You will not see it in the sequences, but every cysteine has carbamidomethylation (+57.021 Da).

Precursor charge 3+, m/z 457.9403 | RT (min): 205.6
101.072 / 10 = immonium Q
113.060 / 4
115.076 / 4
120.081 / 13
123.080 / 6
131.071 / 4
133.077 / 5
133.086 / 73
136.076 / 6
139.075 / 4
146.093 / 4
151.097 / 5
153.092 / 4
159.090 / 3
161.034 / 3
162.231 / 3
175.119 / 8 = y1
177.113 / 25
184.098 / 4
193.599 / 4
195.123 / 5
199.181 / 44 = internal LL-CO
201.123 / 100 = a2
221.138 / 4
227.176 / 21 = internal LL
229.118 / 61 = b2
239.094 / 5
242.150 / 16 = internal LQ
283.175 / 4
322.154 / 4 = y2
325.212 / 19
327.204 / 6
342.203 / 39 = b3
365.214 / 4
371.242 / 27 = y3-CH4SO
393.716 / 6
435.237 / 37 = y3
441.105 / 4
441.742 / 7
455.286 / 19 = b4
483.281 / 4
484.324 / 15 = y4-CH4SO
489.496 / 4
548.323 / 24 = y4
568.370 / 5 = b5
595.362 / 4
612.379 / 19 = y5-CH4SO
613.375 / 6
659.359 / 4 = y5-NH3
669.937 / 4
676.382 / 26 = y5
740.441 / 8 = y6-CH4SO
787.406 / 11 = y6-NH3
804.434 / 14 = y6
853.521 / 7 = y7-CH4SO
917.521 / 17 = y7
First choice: DLLILQQLLM[Oxidation]R [confident]
PTMs: oxidation on M10; Chemical formula: C61H110N16O17S; Precursor error: +2.6 ppm; Neutral mass: 1370.799 Da; Order not shown by the fragments: D1-L2

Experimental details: The sample was taken from Homo sapiens. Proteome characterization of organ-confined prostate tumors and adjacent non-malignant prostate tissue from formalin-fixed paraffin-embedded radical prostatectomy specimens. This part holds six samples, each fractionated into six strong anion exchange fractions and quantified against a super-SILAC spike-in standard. The protein sample was treated with trypsin for digestion. Tandem mass spectra were obtained by HCD.